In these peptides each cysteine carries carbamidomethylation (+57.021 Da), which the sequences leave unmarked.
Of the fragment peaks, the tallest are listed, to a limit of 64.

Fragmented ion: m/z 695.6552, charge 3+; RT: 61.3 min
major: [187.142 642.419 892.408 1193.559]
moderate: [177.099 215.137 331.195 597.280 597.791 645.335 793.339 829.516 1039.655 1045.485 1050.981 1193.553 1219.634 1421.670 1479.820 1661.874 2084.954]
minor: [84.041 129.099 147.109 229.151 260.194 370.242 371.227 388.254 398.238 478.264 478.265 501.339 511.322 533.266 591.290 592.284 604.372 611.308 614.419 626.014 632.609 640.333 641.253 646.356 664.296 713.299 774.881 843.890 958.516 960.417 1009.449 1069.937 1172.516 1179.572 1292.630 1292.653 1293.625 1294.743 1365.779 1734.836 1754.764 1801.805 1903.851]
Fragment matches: 331.195 -> y3 +PSK; 478.265 -> y4 +F; 1193.553 -> y10; 597.280 -> y10²⁺; 1292.630 -> y11 +V; 1421.670 -> y12 +E; 664.296 -> b7; 793.339 -> b8 +E; 892.408 -> b9 +V; 1754.764 -> b16; 2084.954 -> precursor; 1293.625 -> y11+i
Proposed sequence: GFTDSGVEVPCSEEIFPSK
Chance of being right: 90%
Also possible: none in contention
Modifications: only the fixed ones; Molecular formula: C91H137N21O33S; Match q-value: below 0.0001; Species: Cuniculiplasma divulgatum; Precursor neutral mass: 2083.944 Da; Residues whose order the peaks leave open: G1-V7, P10-I15, P17-K19

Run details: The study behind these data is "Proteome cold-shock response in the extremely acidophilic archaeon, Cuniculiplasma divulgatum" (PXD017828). Biological source: Cuniculiplasma divulgatum. The study asks how the acidophilic archaeon Cuniculiplasma divulgatum responds to a short cold shock. Triplicate exponential cultures grown at 37 °C were split; one half was placed at 0 °C for 3 h while the other half stayed at 37 °C, and intracellular proteomes were compared by label-free quantification. The sample: strain: S5 (JCM 30642T); material: cells; medium: modified DSMZ medium 88. Digestion: trypsin.